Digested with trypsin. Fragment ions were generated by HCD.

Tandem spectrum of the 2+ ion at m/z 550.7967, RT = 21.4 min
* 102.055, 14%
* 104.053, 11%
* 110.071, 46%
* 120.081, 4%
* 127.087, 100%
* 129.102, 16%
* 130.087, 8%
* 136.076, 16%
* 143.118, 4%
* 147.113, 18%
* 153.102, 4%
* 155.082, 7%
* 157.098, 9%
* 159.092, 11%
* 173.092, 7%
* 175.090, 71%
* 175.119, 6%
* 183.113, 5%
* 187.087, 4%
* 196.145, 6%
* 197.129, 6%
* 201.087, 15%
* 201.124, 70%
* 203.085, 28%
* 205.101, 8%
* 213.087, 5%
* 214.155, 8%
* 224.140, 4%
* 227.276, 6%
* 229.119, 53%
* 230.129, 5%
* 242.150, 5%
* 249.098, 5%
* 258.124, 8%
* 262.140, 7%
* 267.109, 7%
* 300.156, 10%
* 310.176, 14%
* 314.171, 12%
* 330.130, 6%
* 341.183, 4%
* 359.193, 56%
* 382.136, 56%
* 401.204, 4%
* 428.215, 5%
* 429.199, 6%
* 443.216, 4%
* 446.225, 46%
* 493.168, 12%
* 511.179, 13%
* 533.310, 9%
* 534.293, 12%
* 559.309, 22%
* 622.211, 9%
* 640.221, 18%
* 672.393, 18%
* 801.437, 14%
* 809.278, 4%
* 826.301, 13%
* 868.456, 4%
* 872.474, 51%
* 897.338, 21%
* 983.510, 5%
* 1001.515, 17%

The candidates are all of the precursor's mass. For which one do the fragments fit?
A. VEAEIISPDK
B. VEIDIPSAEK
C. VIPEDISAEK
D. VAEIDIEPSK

Best fit: A
Count the b and y ions that match: 12 for A, 4 for B, 2 for C and 4 for D.

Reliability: 0.99
Labelled peaks: Imm-E at 102.055; y1-H2O at 129.102; y1-NH3 at 130.087; y1 at 147.113; a2 at 201.124; b2 at 229.119; y2 at 262.140; b3 at 300.156; int(AEI) at 314.171; int(EAE) at 330.130; y3-H2O at 341.183; y3 at 359.193; a4 at 401.204; y4-H2O at 428.215; b4 at 429.199; int(EAEI) at 443.216; y4 at 446.225; y5 at 559.309; y6 at 672.393; y7 at 801.437; y8 at 872.474; y9-H2O at 983.510; y9 at 1001.515